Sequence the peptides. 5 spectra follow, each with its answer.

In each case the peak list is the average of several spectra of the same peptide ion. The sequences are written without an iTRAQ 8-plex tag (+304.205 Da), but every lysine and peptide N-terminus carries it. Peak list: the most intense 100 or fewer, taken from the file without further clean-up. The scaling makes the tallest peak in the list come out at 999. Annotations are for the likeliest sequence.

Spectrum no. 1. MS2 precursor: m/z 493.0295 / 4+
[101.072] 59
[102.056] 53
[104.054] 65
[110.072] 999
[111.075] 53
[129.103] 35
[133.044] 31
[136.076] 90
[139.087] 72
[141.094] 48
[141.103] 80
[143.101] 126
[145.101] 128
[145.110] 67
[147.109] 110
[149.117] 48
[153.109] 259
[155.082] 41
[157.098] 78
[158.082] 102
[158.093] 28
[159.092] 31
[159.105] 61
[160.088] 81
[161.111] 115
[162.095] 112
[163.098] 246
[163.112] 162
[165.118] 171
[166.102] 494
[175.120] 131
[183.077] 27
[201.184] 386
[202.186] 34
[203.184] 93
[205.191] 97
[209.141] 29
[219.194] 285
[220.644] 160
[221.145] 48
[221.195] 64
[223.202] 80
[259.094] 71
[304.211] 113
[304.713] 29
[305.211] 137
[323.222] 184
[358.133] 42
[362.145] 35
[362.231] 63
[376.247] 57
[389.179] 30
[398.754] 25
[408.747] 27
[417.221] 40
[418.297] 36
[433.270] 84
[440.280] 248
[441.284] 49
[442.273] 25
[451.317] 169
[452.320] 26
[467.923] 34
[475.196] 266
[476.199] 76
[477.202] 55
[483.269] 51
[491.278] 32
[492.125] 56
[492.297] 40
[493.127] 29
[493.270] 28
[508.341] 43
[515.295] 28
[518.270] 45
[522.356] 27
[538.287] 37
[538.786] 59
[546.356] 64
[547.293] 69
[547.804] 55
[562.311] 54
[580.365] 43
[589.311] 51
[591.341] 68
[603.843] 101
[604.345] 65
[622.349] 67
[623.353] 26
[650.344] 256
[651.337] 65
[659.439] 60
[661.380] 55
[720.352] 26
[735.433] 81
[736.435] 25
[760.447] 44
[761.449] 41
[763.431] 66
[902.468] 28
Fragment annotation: 101.072 immonium Q | 102.056 immonium E | 136.076 immonium Y | 158.093 y1-17 | 175.120 y1 | 304.211 y2(2+) | 304.713 y2(2+) iso1 | 305.211 tag ion | 483.269 y5(2+) | 538.287 y6-18(2+) | 538.786 y6-17(2+) | 547.293 y6(2+) | 547.804 y6(2+) iso1 | 603.843 y7(2+) | 604.345 y7(2+) iso1 | 622.349 a3 | 623.353 a3 iso1 | 650.344 b3 | 651.337 b3 iso1 | 735.433 a4 | 736.435 a4 iso1 | 763.431 b4
Match: Q(-17.03)AYILQNEDKR
Estimated confidence: 0.90

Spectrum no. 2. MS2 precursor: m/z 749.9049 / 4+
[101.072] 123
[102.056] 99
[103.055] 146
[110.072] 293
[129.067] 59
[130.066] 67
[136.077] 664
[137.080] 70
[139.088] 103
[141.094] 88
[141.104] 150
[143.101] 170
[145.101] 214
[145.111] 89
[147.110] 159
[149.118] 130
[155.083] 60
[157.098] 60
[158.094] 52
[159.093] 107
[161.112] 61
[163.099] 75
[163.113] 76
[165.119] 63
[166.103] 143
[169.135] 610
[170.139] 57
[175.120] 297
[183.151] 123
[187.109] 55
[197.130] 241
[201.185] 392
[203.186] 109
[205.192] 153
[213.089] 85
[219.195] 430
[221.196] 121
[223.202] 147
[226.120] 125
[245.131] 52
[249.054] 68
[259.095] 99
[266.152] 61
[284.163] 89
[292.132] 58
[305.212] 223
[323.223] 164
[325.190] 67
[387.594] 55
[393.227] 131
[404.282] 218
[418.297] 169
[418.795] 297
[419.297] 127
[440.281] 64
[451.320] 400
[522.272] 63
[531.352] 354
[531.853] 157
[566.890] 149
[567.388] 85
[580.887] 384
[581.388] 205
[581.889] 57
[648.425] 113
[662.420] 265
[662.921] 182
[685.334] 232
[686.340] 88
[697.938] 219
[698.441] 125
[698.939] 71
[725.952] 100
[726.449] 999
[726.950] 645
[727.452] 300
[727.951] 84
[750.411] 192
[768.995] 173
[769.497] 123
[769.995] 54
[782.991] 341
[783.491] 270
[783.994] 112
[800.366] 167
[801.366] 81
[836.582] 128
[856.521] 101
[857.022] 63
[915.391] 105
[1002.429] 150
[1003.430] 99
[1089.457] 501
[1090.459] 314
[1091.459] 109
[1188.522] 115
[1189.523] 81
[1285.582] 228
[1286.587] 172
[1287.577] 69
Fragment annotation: 101.072 immonium Q | 102.056 immonium E | 129.067 internal-AG | 136.077 immonium Y | 137.080 immonium Y iso1 | 158.094 y1-17 | 169.135 internal-PV-28 | 170.139 internal-PV-28 iso1 | 175.120 y1 | 187.109 internal-VS | 197.130 internal-PV | 226.120 internal-PQ | 245.131 internal-FP | 266.152 internal-PVS-18 | 284.163 internal-PVS | 292.132 internal-YAG | 305.212 tag ion | 325.190 internal-PQV | 393.227 y3 | 404.282 b1 | 418.795 b2(2+) | 419.297 b2(2+) iso1 | 522.272 y4 | 531.352 b4(2+) | 531.853 b4(2+) iso1 | 580.887 b5(2+) | 581.388 b5(2+) iso1 | 581.889 b5(2+) iso2 | 662.420 b6(2+) | 662.921 b6(2+) iso1 | 685.334 y5 | 686.340 y5 iso1 | 697.938 b7(2+) | 698.441 b7(2+) iso1 | 698.939 b7(2+) iso2 | 726.449 b8(2+) | 726.950 b8(2+) iso1 | 727.452 b8(2+) iso2 | 727.951 b8(2+) iso3 | 782.991 b9(2+) | 783.491 b9(2+) iso1 | 783.994 b9(2+) iso2 | 800.366 y6 | 801.366 y6 iso1 | 836.582 b2 | 856.521 b10(2+) | 857.022 b10(2+) iso1 | 915.391 y7 | 1002.429 y8 | 1003.430 y8 iso1 | 1089.457 y9 | 1090.459 y9 iso1 | 1091.459 y9 iso2 | 1188.522 y10 | 1189.523 y10 iso1 | 1285.582 y11 | 1286.587 y11 iso1 | 1287.577 y11 iso2
Match: VKPQVYAGLFPVSSDDYEAFR
Estimated confidence: 0.99

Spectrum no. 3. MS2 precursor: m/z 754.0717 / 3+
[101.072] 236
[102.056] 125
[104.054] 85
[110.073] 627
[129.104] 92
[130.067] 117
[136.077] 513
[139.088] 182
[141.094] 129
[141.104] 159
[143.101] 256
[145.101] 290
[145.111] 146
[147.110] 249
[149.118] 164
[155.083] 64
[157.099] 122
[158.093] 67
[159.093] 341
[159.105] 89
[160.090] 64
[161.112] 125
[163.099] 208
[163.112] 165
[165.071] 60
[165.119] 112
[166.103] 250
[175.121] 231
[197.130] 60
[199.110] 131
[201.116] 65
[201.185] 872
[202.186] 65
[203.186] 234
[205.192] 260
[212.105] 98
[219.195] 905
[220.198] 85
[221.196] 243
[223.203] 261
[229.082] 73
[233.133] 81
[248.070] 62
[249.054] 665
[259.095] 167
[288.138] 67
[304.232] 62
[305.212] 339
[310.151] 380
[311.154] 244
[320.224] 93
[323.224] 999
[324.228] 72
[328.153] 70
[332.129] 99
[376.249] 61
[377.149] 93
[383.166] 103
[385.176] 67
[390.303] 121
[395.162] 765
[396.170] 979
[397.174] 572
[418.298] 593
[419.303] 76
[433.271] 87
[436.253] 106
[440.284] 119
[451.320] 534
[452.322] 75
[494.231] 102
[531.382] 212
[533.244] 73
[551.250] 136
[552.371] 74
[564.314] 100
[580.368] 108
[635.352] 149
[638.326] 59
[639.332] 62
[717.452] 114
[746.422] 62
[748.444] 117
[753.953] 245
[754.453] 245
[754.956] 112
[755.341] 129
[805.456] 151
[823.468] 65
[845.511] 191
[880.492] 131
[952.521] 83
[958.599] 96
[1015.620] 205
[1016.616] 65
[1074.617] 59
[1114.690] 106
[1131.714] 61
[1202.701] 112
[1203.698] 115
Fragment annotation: 101.072 immonium Q | 102.056 immonium E | 104.054 immonium M | 159.093 immonium W | 305.212 tag ion | 436.253 b1 | 451.320 y1 | 452.322 y1 iso1 | 564.314 b2 | 580.368 y2 | 635.352 b3 | 748.444 b4 | 805.456 b5 | 823.468 y4 | 880.492 y5 | 952.521 b6
Match: MQALGFTAQQGGWEK
Estimated confidence: 0.90

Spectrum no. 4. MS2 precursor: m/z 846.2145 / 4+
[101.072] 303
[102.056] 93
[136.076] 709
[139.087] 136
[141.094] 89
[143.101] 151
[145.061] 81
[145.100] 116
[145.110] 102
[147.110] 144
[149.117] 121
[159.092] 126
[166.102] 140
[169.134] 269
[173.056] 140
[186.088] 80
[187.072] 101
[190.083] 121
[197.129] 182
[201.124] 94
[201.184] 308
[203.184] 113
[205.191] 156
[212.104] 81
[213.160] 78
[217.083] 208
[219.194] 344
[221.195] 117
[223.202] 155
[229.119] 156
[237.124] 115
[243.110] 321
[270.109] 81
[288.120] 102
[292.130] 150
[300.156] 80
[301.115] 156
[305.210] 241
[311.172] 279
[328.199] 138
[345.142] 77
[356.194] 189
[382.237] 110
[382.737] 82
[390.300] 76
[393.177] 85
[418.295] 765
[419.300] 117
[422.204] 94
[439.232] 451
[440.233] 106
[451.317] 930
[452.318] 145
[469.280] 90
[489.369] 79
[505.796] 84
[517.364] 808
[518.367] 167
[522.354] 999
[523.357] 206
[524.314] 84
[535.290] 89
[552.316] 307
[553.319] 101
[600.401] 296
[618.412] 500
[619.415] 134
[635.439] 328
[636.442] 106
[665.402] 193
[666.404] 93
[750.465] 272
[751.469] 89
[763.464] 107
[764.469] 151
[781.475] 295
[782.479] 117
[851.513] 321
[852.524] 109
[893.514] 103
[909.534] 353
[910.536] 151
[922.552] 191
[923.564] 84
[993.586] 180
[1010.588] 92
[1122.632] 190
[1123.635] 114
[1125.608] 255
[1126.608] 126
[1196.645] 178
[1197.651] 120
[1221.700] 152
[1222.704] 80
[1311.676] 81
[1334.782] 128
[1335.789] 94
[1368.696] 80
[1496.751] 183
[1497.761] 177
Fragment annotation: 101.072 immonium Q | 102.056 immonium E | 136.076 immonium Y | 145.061 internal-N(+0.98)G-28 | 169.134 internal-PV-28 | 173.056 internal-N(+0.98)G | 186.088 internal-GQ | 187.072 internal-DA | 197.129 internal-PV | 201.124 internal-VT | 213.160 internal-LV | 217.083 internal-TD | 229.119 internal-VE | 243.110 internal-NQ | 270.109 internal-TDA-18 | 288.120 internal-TDA | 292.130 internal-YQ | 300.156 internal-VEA | 301.115 internal-N(+0.98)GQ | 305.210 tag ion | 311.172 internal-PVN | 345.142 internal-QTD | 356.194 internal-NQI | 390.300 a1 | 393.177 internal-TYQ | 418.295 b1 | 419.300 b1 iso1 | 439.232 internal-QPVN | 440.233 internal-QPVN iso1 | 451.317 y1 | 452.318 y1 iso1 | 469.280 internal-NQIL | 489.369 a2 | 517.364 b2 | 518.367 b2 iso1 | 522.354 y2 | 523.357 y2 iso1 | 552.316 internal-PVNQI | 553.319 internal-PVNQI iso1 | 600.401 b3-18 | 618.412 b3 | 619.415 b3 iso1 | 635.439 y3 | 636.442 y3 iso1 | 665.402 internal-PVNQIL | 666.404 internal-PVNQIL iso1 | 750.465 y4 | 751.469 y4 iso1 | 763.464 b4-18 | 781.475 b4 | 782.479 b4 iso1 | 851.513 y5 | 852.524 y5 iso1 | 909.534 b5 | 910.536 b5 iso1 | 922.552 y6 | 923.564 y6 iso1 | 993.586 y7 | 1010.588 b6 | 1122.632 y8 | 1123.635 y8 iso1 | 1125.608 b7 | 1126.608 b7 iso1 | 1196.645 b8 | 1197.651 b8 iso1 | 1221.700 y9 | 1222.704 y9 iso1 | 1311.676 b9 | 1334.782 y10 | 1335.789 y10 iso1 | 1368.696 b10 | 1496.751 b11 | 1497.761 b11 iso1
Match: LVTYQTDAN(+0.98)GQPVNQILVEAATDIAK
Estimated confidence: 0.99

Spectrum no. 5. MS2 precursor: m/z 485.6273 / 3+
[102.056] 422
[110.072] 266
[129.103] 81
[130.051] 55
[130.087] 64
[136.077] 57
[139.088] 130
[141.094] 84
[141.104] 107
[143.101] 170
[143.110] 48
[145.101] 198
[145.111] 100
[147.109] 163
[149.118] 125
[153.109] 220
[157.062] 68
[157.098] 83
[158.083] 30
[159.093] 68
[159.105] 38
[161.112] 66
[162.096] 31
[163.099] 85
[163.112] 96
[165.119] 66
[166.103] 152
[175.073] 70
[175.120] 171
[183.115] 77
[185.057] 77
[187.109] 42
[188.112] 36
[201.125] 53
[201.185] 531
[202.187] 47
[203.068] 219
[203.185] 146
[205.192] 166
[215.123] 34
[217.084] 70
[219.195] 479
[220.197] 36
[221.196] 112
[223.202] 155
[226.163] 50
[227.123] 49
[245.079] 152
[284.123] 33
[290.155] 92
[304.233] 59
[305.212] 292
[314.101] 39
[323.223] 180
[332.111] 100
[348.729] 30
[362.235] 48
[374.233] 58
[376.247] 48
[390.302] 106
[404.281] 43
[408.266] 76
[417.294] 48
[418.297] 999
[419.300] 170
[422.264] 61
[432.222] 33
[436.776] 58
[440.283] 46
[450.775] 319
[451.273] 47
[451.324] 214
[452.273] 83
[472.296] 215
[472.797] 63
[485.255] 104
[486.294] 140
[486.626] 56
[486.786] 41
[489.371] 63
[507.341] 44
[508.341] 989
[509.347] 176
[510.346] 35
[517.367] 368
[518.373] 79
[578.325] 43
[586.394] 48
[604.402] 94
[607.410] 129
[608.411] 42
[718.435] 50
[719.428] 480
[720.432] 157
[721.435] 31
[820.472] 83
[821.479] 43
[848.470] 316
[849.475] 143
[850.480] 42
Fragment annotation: 102.056 immonium E | 226.163 y1(2+) | 305.212 tag ion | 314.101 internal-SDE-18 | 332.111 internal-SDE | 390.302 a1 | 418.297 b1 | 419.300 b1 iso1 | 451.324 y1 | 489.371 a2 | 508.341 y2 | 509.347 y2 iso1 | 510.346 y2 iso2 | 517.367 b2 | 518.373 b2 iso1 | 586.394 b3-18 | 604.402 b3 | 607.410 y3 | 608.411 y3 iso1 | 718.435 y4-18 | 719.428 b4 | 720.432 b4 iso1 | 721.435 b4 iso2 | 820.472 a5 | 821.479 a5 iso1 | 848.470 b5 | 849.475 b5 iso1 | 850.480 b5 iso2
Match: LVSDEVGK
Estimated confidence: 0.99

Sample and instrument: Derived from Escherichia coli. For these spectra the fragmentation method was HCD.